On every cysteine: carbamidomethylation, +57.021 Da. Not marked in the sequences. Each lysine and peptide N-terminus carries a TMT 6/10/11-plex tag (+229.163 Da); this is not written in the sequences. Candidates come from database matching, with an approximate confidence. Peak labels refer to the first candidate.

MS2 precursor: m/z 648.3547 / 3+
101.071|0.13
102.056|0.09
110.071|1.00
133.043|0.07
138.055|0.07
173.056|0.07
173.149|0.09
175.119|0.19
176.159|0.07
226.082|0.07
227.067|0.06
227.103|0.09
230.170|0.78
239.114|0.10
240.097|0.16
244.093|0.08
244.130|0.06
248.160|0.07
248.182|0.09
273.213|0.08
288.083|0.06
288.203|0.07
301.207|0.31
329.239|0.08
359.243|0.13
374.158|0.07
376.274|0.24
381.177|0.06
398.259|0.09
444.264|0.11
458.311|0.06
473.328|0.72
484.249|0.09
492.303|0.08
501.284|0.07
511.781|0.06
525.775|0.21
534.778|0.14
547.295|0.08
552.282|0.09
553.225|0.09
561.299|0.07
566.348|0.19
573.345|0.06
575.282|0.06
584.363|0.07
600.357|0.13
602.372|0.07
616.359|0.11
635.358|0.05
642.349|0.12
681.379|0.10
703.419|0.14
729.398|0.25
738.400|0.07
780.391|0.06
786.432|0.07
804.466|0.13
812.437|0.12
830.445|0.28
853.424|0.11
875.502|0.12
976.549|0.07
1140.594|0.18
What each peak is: 376.274 [y1 +K]; 473.328 [y2 +P]; 602.372 [y3 +E]; 703.419 [y4 +T]; 804.466 [y5 +T]; 875.502 [y6 +A]; 976.549 [y7 +T]; 329.239 [b1 +V]; 444.264 [b2 +D]; 501.284 [b3 +G]; 600.357 [b4 +V]; 729.398 [b5 +E]; 830.445 [b6 +T]; 484.249 [b7++ +H]; 534.778 [b8++ +T]; 584.363 [y3-H2O]; 812.437 [b6-H2O]; 525.775 [b8-H2O++]; 561.299 [b9-H2O++]; 642.349 [precursor-H2O+++]; 173.056 [internal DG]; 227.103 [internal EP]; 239.114 [internal TH]; 102.056 [E immonium]; 110.071 [H immonium]; 230.170 [intact tag]
Leading candidate: VDGVETHTATTEPK
P(correct): 0.99
Mods: only the fixed ones
Mass error: +0.5 ppm
Share of listed intensity explained: 60%
Backbone bonds with an ion: 13 of 13
Order taken from the database: none

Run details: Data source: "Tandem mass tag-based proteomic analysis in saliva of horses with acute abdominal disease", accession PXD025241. Sample source (organism): Equus caballus. enzyme=trypsin. Which instrument? Q Exactive Plus.